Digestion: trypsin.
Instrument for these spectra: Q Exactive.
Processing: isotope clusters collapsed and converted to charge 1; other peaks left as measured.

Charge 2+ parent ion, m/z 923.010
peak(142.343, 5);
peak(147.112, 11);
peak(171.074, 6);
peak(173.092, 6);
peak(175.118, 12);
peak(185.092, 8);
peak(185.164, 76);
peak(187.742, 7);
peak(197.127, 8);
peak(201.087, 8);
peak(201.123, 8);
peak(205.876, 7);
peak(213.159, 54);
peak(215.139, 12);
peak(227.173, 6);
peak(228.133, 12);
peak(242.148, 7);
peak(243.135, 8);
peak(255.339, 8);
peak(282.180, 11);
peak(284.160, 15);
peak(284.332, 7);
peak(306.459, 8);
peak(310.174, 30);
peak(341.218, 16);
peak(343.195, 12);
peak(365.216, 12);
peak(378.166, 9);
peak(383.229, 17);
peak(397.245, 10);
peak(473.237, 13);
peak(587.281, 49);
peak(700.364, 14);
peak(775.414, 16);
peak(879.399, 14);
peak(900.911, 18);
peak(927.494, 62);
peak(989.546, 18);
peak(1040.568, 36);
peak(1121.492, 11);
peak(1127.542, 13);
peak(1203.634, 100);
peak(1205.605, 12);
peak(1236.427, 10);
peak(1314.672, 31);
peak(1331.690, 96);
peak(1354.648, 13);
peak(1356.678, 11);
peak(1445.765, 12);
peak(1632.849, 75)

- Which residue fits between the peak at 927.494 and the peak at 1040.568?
  Between the peaks lies a gap of 113.074, matching leucine or isoleucine (L/I), for which the residue mass is 113.084.

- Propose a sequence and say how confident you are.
  VISTLQYLNLINYYK - 99%

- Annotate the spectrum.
  147.112 → y1
185.164 → a2
197.127 → internal TL-H2O
201.123 → internal IS
213.159 → b2
215.139 → internal TL
227.173 → internal LI
228.133 → internal LN
242.148 → internal LQ
282.180 → b3-H2O
310.174 → y2
341.218 → internal LNL
343.195 → internal TLQ
383.229 → b4-H2O
473.237 → y3
587.281 → y4
700.364 → y5
927.494 → y7
1040.568 → y8
1203.634 → y9
1314.672 → y10-NH3
1331.690 → y10
1632.849 → y13

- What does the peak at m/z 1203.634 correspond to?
  The peak at m/z 1203.634 is y9: the last 9 residues (YLNLINYYK), charge 1+.

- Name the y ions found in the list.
  y1, y2, y3, y4, y5, y7, y8, y9, y10 and y13.

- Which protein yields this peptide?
  Histone acetyltransferase KAT5 (KAT5, Q92993), residues 455 to 469.